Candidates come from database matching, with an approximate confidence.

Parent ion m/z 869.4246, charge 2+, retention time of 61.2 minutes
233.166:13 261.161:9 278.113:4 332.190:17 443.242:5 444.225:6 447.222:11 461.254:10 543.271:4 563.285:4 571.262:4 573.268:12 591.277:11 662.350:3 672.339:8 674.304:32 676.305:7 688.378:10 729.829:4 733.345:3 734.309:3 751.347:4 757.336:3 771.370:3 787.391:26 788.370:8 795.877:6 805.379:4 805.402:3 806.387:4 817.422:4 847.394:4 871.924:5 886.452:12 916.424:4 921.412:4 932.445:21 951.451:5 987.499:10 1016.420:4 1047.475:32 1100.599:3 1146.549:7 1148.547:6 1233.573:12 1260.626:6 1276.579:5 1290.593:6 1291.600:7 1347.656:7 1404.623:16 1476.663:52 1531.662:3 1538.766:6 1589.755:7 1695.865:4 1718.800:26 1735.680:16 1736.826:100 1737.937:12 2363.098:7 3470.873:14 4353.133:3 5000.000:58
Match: YNLSC[Carbamidomethyl]ITVLPNC[Carbamidomethyl]QR
Estimated confidence: 0.99
PTMs: carbamidomethylation on C5 and carbamidomethylation on C12
Elemental formula: C73H120N22O23S2
Calculated mass: 1736.8338 Da
Mass error: +0.5 ppm
Matched intensity: 16%
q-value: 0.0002
Neutral mass: 1736.835 Da
Residues whose order the peaks leave open: Y1-N2, P10-R14
Interpreted peaks: [(674.304, "y5"), (787.391, "y6"), (886.452, "y7"), (987.499, "y8"), (1347.656, "y11"), (1260.626, "y10"), (951.451, "b8"), (751.347, "b6"), (278.113, "b2"), (734.309, "b6-NH3"), (733.345, "b6-H2O"), (1100.599, "y9")]

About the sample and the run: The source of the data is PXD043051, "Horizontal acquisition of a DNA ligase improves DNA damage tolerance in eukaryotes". Source species: Adineta vaga. Experimental condition: material: whole animal soluble protein extract. Proteolysis was carried out with trypsin. The mass spectrometer used for acquisition was timsTOF Pro.